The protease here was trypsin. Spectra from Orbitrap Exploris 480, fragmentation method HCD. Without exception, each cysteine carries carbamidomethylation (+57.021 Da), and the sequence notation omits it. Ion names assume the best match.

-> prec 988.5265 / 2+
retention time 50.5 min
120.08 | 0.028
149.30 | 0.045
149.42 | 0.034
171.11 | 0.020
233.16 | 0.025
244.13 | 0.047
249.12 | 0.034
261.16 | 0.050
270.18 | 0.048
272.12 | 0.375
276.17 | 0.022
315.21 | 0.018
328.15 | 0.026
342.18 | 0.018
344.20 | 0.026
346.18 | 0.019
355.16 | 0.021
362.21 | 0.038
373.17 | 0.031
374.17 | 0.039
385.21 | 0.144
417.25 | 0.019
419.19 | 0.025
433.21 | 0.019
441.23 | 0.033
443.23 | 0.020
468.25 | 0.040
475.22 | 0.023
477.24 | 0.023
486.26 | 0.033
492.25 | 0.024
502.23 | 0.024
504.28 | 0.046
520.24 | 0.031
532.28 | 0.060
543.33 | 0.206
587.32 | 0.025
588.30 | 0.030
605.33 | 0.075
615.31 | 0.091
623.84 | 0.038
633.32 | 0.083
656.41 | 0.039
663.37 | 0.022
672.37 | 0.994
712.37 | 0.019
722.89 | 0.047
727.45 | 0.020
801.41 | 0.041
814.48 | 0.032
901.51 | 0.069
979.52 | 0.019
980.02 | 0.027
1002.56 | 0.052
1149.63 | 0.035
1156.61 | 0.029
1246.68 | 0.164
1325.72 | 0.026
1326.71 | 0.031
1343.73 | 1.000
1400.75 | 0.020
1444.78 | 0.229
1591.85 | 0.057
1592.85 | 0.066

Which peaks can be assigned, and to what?
276.17 → y2
543.33 → y5
656.41 → y6
727.45 → y7
814.48 → y8
901.51 → y9
1002.56 → y10
1149.63 → y11
1246.68 → y12
623.84 → y12++
1343.73 → y13
672.37 → y13++
1444.78 → y14
722.89 → y14++
1591.85 → y15
272.12 → b3
385.21 → b4
532.28 → b5
633.32 → b6
1325.72 → y13-H2O
1326.71 → y13-NH3
663.37 → y13-H2O++
615.31 → b6-H2O
712.37 → b7-H2O
244.13 → a3
504.28 → a5
605.33 → a6
979.52 → precursor-H2O++
171.11 → GI internal
233.16 → LF-CO internal
249.12 → FT internal
261.16 → LF internal
270.18 → GVL internal
342.18 → PPF internal
344.20 → LFT-H2O internal
346.18 → FTP internal
362.21 → LFT internal
417.25 → GVLF internal
433.21 → PFTS internal
443.23 → FTPP internal
520.24 → PFTSS internal
120.08 → F immonium
980.02 → precursor-H2O++ isotope
1592.85 → y15 isotope

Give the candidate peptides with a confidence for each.
1. DGVLFTPPFTSSALPGITR, 99%

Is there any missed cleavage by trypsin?
No site was missed.

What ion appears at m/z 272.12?
The signal at m/z 272.12 corresponds to b3, namely the first 3 residues (DGV), charge 1+.